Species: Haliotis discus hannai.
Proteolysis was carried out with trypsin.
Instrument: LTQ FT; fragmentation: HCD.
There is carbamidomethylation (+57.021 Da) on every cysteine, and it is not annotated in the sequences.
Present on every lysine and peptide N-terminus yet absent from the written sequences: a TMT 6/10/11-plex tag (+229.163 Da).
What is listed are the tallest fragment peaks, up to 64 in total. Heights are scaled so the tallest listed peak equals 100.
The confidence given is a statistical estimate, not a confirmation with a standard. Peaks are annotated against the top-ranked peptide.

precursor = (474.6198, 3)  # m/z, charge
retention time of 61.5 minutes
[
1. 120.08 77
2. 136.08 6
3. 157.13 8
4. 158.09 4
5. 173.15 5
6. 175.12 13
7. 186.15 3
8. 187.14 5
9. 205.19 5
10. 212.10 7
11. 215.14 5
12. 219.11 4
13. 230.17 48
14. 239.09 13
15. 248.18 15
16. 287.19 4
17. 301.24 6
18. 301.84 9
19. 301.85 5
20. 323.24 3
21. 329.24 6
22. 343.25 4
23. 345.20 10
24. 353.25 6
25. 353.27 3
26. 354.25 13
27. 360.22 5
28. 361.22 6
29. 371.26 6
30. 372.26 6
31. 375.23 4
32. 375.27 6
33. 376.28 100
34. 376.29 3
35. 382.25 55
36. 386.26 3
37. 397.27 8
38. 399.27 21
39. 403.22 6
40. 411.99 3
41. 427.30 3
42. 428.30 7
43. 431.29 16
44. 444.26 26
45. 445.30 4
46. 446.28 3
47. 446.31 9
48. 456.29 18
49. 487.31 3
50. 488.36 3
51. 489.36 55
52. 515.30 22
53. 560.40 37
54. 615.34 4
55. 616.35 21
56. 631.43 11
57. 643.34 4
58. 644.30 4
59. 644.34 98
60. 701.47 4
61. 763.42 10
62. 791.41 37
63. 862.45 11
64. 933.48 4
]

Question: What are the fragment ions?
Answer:
* 376.28 = y1 +K
* 489.36 = y2 +L
* 560.40 = y3 +A
* 631.43 = y4 +A
* 329.24 = b1 +V
* 444.26 = b2 +N(deam)
* 515.30 = b3 +A
* 644.34 = b4 +E
* 791.41 = b5 +F
* 862.45 = b6 +A
* 933.48 = b7 +A
* 301.24 = a1
* 487.31 = a3
* 616.35 = a4
* 763.42 = a5
* 219.11 = int FA
* 120.08 = F immonium
* 230.17 = cleaved tag

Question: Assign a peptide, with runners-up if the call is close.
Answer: VN(deam)AEFAALK
ID confidence: 0.99

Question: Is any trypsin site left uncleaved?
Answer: None were missed.